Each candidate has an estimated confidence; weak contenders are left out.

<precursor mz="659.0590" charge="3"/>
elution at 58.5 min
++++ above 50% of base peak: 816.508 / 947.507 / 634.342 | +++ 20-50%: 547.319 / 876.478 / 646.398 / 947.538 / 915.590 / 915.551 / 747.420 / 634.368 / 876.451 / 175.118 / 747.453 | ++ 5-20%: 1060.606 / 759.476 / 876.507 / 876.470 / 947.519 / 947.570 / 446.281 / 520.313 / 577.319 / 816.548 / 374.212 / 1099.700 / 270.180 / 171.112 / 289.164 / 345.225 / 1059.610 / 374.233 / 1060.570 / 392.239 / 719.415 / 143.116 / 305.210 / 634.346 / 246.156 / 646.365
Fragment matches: 175.118 [y1 +R], 246.156 [y2 +A], 345.225 [y3 +V], 446.281 [y4 +T], 547.319 [y5 +T], 646.398 [y6 +V], 759.476 [y7 +L], 816.508 [y8 +G], 915.551 [y9 +V], 1099.700 [y11 +AL], 392.239 [b1 +(itraq8)-S], 520.313 [b2 +Q], 577.319 [b3 +G], 634.346 [b4 +G], 747.420 [b5 +I], 876.470 [b6 +E], 947.507 [b7 +A], 1060.606 [b8 +L], 719.415 [y15-18^2+], 171.112 [internal-GI], 270.180 [internal-LVG], 305.210 [tag ion]
Plausible peptides:
1) (itraq8)-SQGGIEALVGLVTTVAR	99%
Mods: an iTRAQ 8-plex tag on the N-terminus
Chemical formula: C79[13C]7H151N24[15N]O27
Calculated mass: 1974.1416 Da
Matched intensity: 58%
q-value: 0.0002
Neutral mass: 1974.155 Da

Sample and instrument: The sample originates from Arachis hypogaea. Recorded for this sample: run type: fraction series; material: shell; extract: high-pH reversed-phase peptide fraction; itraq channels: mixed treatment conditions. Digestion protease: trypsin. Instrument: TripleTOF 5600.